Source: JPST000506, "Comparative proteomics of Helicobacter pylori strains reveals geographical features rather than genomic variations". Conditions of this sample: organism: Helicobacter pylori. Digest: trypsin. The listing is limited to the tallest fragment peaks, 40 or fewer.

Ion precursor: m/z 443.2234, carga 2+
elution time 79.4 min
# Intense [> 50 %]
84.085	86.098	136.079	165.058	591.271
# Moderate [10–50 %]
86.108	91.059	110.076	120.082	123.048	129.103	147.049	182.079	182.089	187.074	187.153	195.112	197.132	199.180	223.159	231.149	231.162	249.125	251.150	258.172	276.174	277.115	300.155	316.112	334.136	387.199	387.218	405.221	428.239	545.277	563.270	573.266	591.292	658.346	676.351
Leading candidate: KFEGEIY (95%)
Molecular formula: C42H60N8O13
Intensity explained: 27%
Bonds covered: 4 of 6
From protein: Elongation factor Tu (tuf, P56003)
Protein positions: 309-315
Termini: one end was not made by the enzyme
Marked peaks: 182.079 (y1), 276.174 (b2), 405.221 (b3), 591.271 (b5), 387.199 (b3-H2O), 573.266 (b5-H2O), 300.155 (internal-GEI), 316.112 (internal-EGE), 86.098 (immonium L/I), 120.082 (immonium F)